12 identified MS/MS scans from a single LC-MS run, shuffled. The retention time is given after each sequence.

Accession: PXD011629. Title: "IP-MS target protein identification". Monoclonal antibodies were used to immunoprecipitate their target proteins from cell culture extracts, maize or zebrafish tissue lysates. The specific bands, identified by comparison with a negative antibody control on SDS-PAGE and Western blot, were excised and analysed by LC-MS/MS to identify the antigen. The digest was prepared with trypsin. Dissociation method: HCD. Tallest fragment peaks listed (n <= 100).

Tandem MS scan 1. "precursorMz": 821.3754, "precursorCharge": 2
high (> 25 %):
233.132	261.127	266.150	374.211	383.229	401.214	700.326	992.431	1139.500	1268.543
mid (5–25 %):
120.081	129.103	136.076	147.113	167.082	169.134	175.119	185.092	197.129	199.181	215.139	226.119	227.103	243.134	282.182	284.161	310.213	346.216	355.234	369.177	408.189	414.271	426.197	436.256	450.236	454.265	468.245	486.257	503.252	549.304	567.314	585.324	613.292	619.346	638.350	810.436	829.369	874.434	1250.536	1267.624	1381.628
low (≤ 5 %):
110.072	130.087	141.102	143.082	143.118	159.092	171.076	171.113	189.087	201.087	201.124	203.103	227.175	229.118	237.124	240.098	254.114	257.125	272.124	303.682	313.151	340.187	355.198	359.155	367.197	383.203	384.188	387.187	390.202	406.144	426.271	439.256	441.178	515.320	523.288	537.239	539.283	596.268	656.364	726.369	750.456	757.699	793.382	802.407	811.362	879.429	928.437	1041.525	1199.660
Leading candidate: M(+15.99)LIEFYESPDPER, firm
Annotated peaks:
* 120.081 = Imm-F
* 136.076 = Imm-Y
* 167.082 = int SP-H2O
* 175.119 = y1
* 185.092 = int SP
* 197.129 = b2-CH4SO
* 199.181 = int LI-CO
* 215.139 = int IE-CO
* 227.103 = int PE
* 227.175 = int LI
* 233.132 = a2
* 243.134 = int IE
* 261.127 = b2
* 310.213 = b3-CH4SO
* 346.216 = a3
* 374.211 = b3
* 383.203 = y3-H2O
* 384.188 = y3-NH3
* 390.202 = int IEF
* 401.214 = y3
* 439.256 = b4-CH4SO
* 503.252 = b4
* 596.268 = y5-NH3
* 613.292 = y5
* 700.326 = y6
* 811.362 = y7-H2O
* 829.369 = y7
* 992.431 = y8
* 1139.500 = y9
* 1250.536 = y10-H2O
* 1268.543 = y10
* 1381.628 = y11
RT: 44.4 min

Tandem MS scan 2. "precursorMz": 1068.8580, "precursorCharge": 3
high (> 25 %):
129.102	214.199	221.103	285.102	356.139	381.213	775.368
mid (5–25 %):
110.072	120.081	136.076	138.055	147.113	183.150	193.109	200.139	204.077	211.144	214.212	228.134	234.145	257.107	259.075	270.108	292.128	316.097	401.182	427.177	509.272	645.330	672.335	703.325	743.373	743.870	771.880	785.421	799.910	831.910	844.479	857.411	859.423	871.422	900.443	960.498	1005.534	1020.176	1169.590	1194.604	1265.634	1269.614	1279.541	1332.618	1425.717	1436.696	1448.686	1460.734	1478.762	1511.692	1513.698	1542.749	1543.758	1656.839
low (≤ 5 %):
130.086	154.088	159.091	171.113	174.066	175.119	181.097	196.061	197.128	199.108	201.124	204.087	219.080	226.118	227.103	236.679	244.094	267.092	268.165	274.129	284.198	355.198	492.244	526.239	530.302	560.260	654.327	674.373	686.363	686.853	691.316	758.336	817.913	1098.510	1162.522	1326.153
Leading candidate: M(+15.99)HAAYIRPGGVHQDLPLGLM(+15.99)DDIYQFSK, firm
Annotated peaks:
* 110.072 = Imm-H
* 120.081 = Imm-F
* 129.102 = y1-H2O
* 130.086 = y1-NH3
* 136.076 = Imm-Y
* 147.113 = y1
* 171.113 = int LG
* 183.150 = int LP-CO
* 211.144 = int LP
* 221.103 = b2-CH4SO
* 234.145 = y2
* 244.094 = int QD
* 257.107 = a2
* 267.092 = b2-H2O
* 268.165 = int PLG
* 284.198 = int LGL
* 285.102 = b2
* 292.128 = int YQ
* 356.139 = b3
* 381.213 = y3
* 427.177 = b4
* 492.244 = y4-NH3
* 509.272 = y4
* 526.239 = b5-CH4SO
* 654.327 = y5-H2O
* 672.335 = y5
* 703.325 = b6
* 771.880 = y13 2+
* 775.368 = b14 2+
* 785.421 = y6
* 831.910 = b15 2+
* 859.423 = b7
* 900.443 = y7
* 1098.510 = y9-CH4SO
* 1169.590 = b11
* 1332.618 = y11
* 1460.734 = y26 2+
* 1478.762 = y13-CH4SO
* 1542.749 = y13
* 1543.758 = y13 13C
RT: 48.4 min

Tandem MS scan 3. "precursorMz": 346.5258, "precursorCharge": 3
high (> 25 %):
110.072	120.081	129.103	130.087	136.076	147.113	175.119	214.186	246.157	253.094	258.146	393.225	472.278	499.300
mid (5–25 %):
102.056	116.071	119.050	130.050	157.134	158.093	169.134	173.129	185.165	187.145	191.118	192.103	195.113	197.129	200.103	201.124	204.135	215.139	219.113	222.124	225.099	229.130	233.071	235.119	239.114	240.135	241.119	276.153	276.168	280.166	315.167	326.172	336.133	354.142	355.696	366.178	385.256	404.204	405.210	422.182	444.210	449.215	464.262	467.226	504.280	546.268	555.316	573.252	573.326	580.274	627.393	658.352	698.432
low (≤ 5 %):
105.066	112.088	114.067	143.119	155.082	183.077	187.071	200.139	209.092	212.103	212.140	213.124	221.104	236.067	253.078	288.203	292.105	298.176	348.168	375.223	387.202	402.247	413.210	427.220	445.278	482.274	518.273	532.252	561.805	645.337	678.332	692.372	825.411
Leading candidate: VIDHTPVEK, firm
Annotated peaks:
* 102.056 = Imm-E
* 110.072 = Imm-H
* 129.103 = y1-H2O
* 130.087 = y1-NH3
* 147.113 = y1
* 185.165 = a2
* 258.146 = y2-H2O
* 276.153 = y2
* 280.166 = int TPV-H2O
* 298.176 = int TPV
* 326.172 = int PVE
* 336.133 = int DHT-H2O
* 354.142 = int DHT
* 355.696 = y6 2+
* 366.178 = int IDH
* 375.223 = y3
* 404.204 = y7-H2O 2+
* 413.210 = y7 2+
* 427.220 = int TPVE
* 467.226 = int IDHT
* 472.278 = y4
* 555.316 = y5-H2O
* 573.326 = y5
* 645.337 = b6-H2O
* 692.372 = y6-H2O
* 825.411 = y7
Probably mixed in: KEEGEAFAR, charge 3, m/z 346.17; its peaks: y1 175.119, y2 246.157, y3 393.225, b4 444.210, y4 464.262, b5 573.252
RT: 23.1 min

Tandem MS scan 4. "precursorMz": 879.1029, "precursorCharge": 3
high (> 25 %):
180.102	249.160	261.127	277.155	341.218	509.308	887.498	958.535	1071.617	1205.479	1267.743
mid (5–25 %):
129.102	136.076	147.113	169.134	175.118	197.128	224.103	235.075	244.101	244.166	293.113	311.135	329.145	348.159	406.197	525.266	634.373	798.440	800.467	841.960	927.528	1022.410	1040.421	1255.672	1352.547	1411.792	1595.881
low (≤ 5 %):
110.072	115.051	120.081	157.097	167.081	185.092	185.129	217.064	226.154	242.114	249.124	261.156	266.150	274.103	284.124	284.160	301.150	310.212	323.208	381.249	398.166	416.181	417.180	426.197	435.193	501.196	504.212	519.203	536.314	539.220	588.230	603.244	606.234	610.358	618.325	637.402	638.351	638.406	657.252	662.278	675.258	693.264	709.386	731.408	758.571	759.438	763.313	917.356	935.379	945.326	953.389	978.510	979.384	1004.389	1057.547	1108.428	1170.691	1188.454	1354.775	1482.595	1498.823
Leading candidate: LM(+15.99)SSSGTSDASPSGSPVLASYKPAPPK, firm
Annotated peaks:
* 129.102 = y1-H2O
* 136.076 = Imm-Y
* 147.113 = y1
* 157.097 = int SP-CO
* 167.081 = int SP-H2O
* 185.092 = int SP
* 185.129 = int LA
* 197.128 = b2-CH4SO
* 217.064 = int M(+15.99)S-H2O
* 224.103 = int PSG-H2O
* 226.154 = y2-H2O
* 235.075 = int M(+15.99)S
* 242.114 = int PSG
* 244.166 = y2
* 261.127 = b2
* 266.150 = int PAP
* 274.103 = int SDA
* 284.160 = b3-CH4SO
* 310.212 = int PVL
* 323.208 = y3-H2O
* 329.145 = int SPSG
* 341.218 = y3
* 348.159 = b3
* 381.249 = int PVLA
* 417.180 = b4-H2O
* 426.197 = int PSGSP
* 435.193 = b4
* 504.212 = b5-H2O
* 509.308 = y5
* 525.266 = int PSGSPV
* 536.314 = y10 2+
* 634.373 = y12 2+
* 637.402 = y6
* 662.278 = b7-H2O
* 798.440 = y16 2+
* 800.467 = y7
* 841.960 = y17 2+
* 887.498 = y8
* 935.379 = b10-H2O
* 953.389 = b10
* 958.535 = y9
* 978.510 = y20 2+
* 1022.410 = b11-H2O
* 1040.421 = b11
* 1057.547 = y22 2+
* 1071.617 = y10
* 1170.691 = y11
* 1267.743 = y12
* 1354.775 = y13
* 1411.792 = y14
* 1498.823 = y15
* 1595.881 = y16
RT: 36.7 min

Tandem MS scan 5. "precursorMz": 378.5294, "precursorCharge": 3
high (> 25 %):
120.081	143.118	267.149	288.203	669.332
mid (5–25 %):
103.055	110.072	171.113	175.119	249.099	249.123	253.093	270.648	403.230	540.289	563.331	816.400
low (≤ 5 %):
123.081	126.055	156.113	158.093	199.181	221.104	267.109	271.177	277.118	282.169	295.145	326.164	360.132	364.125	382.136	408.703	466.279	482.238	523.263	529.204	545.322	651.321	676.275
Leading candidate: GLFFEHDLR, firm
Annotated peaks:
* 110.072 = Imm-H
* 120.081 = Imm-F
* 143.118 = a2
* 158.093 = y1-NH3
* 171.113 = b2
* 175.119 = y1
* 249.099 = int EH-H2O
* 249.123 = int FE-CO
* 253.093 = int HD
* 267.109 = int EH
* 267.149 = int FF-CO
* 270.648 = y4 2+
* 271.177 = y2-NH3
* 277.118 = int FE
* 288.203 = y2
* 295.145 = int FF
* 326.164 = y5-H2O 2+
* 364.125 = int EHD-H2O
* 382.136 = int EHD
* 403.230 = y3
* 408.703 = y6 2+
* 482.238 = y7 2+
* 523.263 = y4-NH3
* 529.204 = int FEHD
* 540.289 = y4
* 651.321 = y5-H2O
* 669.332 = y5
* 816.400 = y6
RT: 42.8 min

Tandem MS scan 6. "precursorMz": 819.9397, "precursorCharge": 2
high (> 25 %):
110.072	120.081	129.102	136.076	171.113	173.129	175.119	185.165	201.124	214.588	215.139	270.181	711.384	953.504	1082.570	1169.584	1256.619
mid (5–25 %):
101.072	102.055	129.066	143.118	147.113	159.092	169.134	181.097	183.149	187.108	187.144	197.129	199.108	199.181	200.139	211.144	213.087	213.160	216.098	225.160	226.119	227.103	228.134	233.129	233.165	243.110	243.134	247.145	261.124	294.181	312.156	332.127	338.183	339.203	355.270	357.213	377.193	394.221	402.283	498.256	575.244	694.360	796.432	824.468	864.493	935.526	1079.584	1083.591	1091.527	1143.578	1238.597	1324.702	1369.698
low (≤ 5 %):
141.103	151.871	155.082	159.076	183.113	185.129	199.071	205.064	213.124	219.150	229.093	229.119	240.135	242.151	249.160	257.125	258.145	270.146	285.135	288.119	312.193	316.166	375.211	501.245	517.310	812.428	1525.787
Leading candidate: LGVISSEELPLYYR, firm
Annotated peaks:
* 102.055 = Imm-E
* 136.076 = Imm-Y
* 143.118 = a2
* 171.113 = b2
* 175.119 = y1
* 270.181 = b3
* 338.183 = y2
* 357.213 = int GVIS
* 501.245 = y3
* 694.360 = y5-NH3
* 711.384 = y5
* 824.468 = y6
* 953.504 = y7
* 1169.584 = y9
* 1238.597 = y10-H2O
* 1256.619 = y10
* 1369.698 = y11
* 1525.787 = y13
RT: 50.9 min

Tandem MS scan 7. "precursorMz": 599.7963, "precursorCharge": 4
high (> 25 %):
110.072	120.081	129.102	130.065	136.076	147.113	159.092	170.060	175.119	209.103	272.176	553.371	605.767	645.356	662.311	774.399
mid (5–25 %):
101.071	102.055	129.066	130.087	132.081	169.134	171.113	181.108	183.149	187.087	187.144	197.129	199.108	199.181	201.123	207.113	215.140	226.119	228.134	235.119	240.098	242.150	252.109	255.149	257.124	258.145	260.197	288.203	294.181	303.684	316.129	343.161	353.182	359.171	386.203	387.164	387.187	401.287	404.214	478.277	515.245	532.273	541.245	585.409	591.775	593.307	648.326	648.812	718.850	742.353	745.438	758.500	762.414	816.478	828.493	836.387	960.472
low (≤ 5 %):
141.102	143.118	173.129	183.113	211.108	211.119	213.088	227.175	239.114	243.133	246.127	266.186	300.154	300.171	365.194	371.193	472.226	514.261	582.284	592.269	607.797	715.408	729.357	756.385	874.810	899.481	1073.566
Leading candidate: HAM(+15.99)EQRPSQELLWELQQEK, firm
Annotated peaks:
* 101.071 = Imm-Q
* 102.055 = Imm-E
* 110.072 = Imm-H
* 129.102 = y1-H2O
* 130.087 = y1-NH3
* 147.113 = y1
* 159.092 = Imm-W
* 181.108 = a2
* 199.181 = int LL-CO
* 209.103 = b2
* 215.140 = int EL-CO
* 227.175 = int LL
* 242.150 = int LQ
* 243.133 = int EL
* 257.124 = int QQ
* 258.145 = y2-H2O
* 272.176 = int LW-CO
* 300.171 = int LW
* 316.129 = int WE
* 353.182 = int QEL-H2O
* 371.193 = int QEL
* 386.203 = y3-H2O
* 387.187 = y3-NH3
* 404.214 = y3
* 472.226 = y7-NH3 2+
* 514.261 = y4-H2O
* 515.245 = y4-NH3
* 532.273 = y4
* 541.245 = b9 2+
* 605.767 = b10 2+
* 645.356 = y5
* 662.311 = b11 2+
* 718.850 = b12 2+
* 756.385 = y6-H2O
* 774.399 = y6
* 960.472 = y7
* 1073.566 = y8
RT: 43.7 min

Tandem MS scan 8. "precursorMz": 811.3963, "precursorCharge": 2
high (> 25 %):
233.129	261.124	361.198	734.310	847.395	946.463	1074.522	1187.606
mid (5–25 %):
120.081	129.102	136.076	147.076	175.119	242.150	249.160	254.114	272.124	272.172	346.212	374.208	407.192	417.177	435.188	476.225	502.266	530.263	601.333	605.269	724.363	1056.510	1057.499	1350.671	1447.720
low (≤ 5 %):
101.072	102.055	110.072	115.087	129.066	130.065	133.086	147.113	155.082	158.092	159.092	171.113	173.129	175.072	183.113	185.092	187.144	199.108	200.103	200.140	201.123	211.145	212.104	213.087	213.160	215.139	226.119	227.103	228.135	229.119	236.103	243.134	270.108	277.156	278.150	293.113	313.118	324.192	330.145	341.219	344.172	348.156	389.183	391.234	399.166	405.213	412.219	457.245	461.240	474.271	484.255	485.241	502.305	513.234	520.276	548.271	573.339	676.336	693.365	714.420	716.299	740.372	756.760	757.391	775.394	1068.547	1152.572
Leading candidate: SSPYIQVLEEDWR, firm
Annotated peaks:
* 101.072 = Imm-Q
* 102.055 = Imm-E
* 136.076 = Imm-Y
* 147.076 = a2
* 158.092 = y1-NH3
* 159.092 = Imm-W
* 175.072 = b2
* 175.119 = y1
* 185.092 = int SP
* 200.140 = int QV-CO
* 213.160 = int VL
* 215.139 = int LE-CO
* 228.135 = int QV
* 233.129 = int PY-CO
* 242.150 = int IQ
* 243.134 = int LE
* 249.160 = int YI-CO
* 254.114 = b3-H2O
* 261.124 = int PY
* 272.124 = b3
* 277.156 = int YI
* 330.145 = int SPY-H2O
* 341.219 = int IQV
* 344.172 = y2-NH3
* 348.156 = int SPY
* 361.198 = y2
* 374.208 = int PYI
* 405.213 = int YIQ
* 407.192 = a4
* 417.177 = b4-H2O
* 435.188 = b4
* 461.240 = int SPYI
* 476.225 = y3
* 502.266 = int PYIQ
* 520.276 = a5
* 530.263 = b5-H2O
* 548.271 = b5
* 601.333 = int PYIQV
* 605.269 = y4
* 676.336 = b6
* 714.420 = int PYIQVL
* 716.299 = y5-H2O
* 724.363 = y11 2+
* 734.310 = y5
* 757.391 = b7-H2O
* 775.394 = b7
* 847.395 = y6
* 946.463 = y7
* 1056.510 = y8-H2O
* 1057.499 = y8-NH3
* 1074.522 = y8
* 1187.606 = y9
* 1350.671 = y10
* 1447.720 = y11
RT: 53.5 min

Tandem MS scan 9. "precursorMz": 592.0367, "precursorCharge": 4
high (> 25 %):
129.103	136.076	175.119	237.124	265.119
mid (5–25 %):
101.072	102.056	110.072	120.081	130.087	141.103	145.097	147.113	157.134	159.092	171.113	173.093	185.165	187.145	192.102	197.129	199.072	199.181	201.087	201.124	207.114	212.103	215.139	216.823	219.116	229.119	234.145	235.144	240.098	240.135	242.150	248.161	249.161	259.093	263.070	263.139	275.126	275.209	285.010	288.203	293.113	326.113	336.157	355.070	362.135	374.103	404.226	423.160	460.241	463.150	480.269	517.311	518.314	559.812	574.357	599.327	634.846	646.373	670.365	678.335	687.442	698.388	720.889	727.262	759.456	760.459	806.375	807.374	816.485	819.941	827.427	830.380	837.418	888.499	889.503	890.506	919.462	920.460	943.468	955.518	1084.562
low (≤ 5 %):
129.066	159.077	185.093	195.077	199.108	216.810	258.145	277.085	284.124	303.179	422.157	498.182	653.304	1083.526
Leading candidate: TYAEM(+15.99)DPTTAALEKEHEAITK, firm
Annotated peaks:
* 102.056 = Imm-E
* 110.072 = Imm-H
* 129.103 = y1-H2O
* 130.087 = y1-NH3
* 136.076 = Imm-Y
* 147.113 = y1
* 237.124 = a2
* 248.161 = y2
* 265.119 = b2
* 336.157 = b3
* 463.150 = int AEM(+15.99)D
* 599.327 = y10 2+
* 634.846 = y11 2+
* 670.365 = y12 2+
* 698.388 = y6
* 720.889 = y13 2+
* 727.262 = b6
* 819.941 = y15 2+
* 827.427 = y7
* 955.518 = y8
* 1084.562 = y9
RT: 35.6 min

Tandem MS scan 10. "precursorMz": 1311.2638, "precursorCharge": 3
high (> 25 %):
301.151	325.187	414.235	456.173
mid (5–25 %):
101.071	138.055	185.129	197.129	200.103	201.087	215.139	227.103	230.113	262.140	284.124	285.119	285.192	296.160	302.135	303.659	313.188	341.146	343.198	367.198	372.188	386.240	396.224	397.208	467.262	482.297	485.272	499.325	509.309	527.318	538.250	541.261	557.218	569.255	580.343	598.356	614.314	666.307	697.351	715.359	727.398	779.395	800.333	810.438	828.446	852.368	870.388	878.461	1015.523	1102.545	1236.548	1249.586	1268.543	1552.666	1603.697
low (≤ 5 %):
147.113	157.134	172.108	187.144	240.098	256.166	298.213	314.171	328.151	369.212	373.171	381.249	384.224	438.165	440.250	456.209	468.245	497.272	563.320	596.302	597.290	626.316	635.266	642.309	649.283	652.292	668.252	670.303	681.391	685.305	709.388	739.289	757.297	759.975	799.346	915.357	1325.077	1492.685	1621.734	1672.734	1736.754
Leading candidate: LTQAIAETPENDIPETEVEDDEGWM(+15.99)SHVLQFEDK, firm
Annotated peaks:
* 101.071 = Imm-Q
* 147.113 = y1
* 157.134 = int AI-CO
* 172.108 = int QA-CO
* 185.129 = int AI
* 187.144 = a2
* 197.129 = b2-H2O
* 200.103 = int QA
* 201.087 = int AE
* 215.139 = b2
* 227.103 = int PE
* 230.113 = int TQ
* 256.166 = int AIA
* 262.140 = y2
* 284.124 = int AET-H2O
* 296.160 = int IAE-H2O
* 301.151 = int TQA
* 302.135 = int AET
* 313.188 = int QAI
* 314.171 = int IAE
* 325.187 = b3-H2O
* 328.151 = int ETP
* 341.146 = int PEN
* 343.198 = b3
* 373.171 = y3-H2O
* 384.224 = int QAIA
* 386.240 = a4
* 396.224 = b4-H2O
* 397.208 = b4-NH3
* 414.235 = b4
* 456.173 = int PEND
* 499.325 = a5
* 509.309 = b5-H2O
* 527.318 = b5
* 538.250 = y4
* 569.255 = int PENDI
* 580.343 = b6-H2O
* 598.356 = b6
* 649.283 = y5-NH3
* 666.307 = y5
* 685.305 = int PETEVE
* 709.388 = b7-H2O
* 727.398 = b7
* 779.395 = y6
* 810.438 = b8-H2O
* 828.446 = b8
* 878.461 = y7
* 1015.523 = y8
* 1102.545 = y9
* 1236.548 = y21-CH4SO 2+
* 1249.586 = y10
* 1268.543 = y21 2+
* 1325.077 = y22 2+
* 1492.685 = y12
* 1552.666 = y26 2+
* 1621.734 = y13
* 1736.754 = y14
RT: 50.4 min

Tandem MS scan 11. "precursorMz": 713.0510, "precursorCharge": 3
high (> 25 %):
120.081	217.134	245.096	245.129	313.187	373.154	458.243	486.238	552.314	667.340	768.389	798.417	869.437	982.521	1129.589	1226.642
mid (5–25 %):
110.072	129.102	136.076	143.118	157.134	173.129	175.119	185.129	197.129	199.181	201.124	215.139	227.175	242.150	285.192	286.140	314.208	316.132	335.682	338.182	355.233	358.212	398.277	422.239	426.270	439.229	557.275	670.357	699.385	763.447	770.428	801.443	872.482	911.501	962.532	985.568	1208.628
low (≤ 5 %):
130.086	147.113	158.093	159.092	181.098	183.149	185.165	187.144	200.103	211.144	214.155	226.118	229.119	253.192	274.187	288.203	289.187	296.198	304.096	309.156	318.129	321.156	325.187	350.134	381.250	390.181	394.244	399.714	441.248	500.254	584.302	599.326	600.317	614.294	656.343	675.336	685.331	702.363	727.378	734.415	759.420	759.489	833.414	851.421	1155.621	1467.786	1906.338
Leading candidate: IAAGLPM(+15.99)AGIPFLTTDLTYR, firm
Annotated peaks:
* 120.081 = Imm-F
* 136.076 = Imm-Y
* 157.134 = a2
* 158.093 = y1-NH3
* 175.119 = y1
* 183.149 = int LP-CO
* 185.129 = b2
* 187.144 = int LT-CO
* 197.129 = int LT-H2O
* 200.103 = int AAG
* 201.124 = int DL-CO
* 211.144 = int LP
* 215.139 = int LT
* 217.134 = int PF-CO
* 229.119 = int DL
* 242.150 = int AGL
* 245.096 = int PM(+15.99)
* 245.129 = int PF
* 285.192 = a4
* 313.187 = b4
* 316.132 = int PM(+15.99)A
* 318.129 = int TTD
* 321.156 = y2-NH3
* 338.182 = y2
* 358.212 = int IPF
* 373.154 = int PM(+15.99)AG
* 398.277 = a5
* 426.270 = b5
* 439.229 = y3
* 486.238 = int PM(+15.99)AGI
* 552.314 = y4
* 667.340 = y5
* 670.357 = b7
* 675.336 = int PFLTTD
* 734.415 = b9-CH4SO
* 768.389 = y6
* 770.428 = a9
* 798.417 = b9
* 851.421 = y7-H2O
* 869.437 = y7
* 911.501 = b10
* 982.521 = y8
* 1129.589 = y9
* 1155.621 = b12
* 1208.628 = y10-H2O
* 1226.642 = y10
* 1467.786 = y13
RT: 60.4 min

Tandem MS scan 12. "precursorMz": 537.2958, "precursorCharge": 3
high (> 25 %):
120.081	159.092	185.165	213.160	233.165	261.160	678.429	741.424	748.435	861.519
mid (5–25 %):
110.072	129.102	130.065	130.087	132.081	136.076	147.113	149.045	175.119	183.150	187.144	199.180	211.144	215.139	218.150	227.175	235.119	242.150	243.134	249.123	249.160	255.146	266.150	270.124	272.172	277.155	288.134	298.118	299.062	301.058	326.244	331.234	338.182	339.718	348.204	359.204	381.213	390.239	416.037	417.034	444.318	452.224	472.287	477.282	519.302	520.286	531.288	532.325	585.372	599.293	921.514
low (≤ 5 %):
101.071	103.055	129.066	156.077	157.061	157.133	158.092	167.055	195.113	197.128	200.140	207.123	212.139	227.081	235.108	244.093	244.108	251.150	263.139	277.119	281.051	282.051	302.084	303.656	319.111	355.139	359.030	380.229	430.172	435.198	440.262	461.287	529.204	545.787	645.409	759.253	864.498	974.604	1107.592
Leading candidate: FLLEWGADPHILAK, firm
Annotated peaks:
* 110.072 = Imm-H
* 120.081 = Imm-F
* 129.102 = y1-H2O
* 130.087 = y1-NH3
* 147.113 = y1
* 159.092 = Imm-W
* 200.140 = y2-H2O
* 218.150 = y2
* 233.165 = a2
* 244.093 = int GAD
* 261.160 = b2
* 331.234 = y3
* 339.718 = y6 2+
* 348.204 = int PHI
* 430.172 = int WGAD
* 444.318 = y4
* 461.287 = int PHIL
* 531.288 = parent-H2O 3+
* 532.325 = int PHILA
* 545.787 = y10-NH3 2+
* 678.429 = y6
* 864.498 = y8
* 921.514 = y9
* 1107.592 = y10
RT: 53.0 min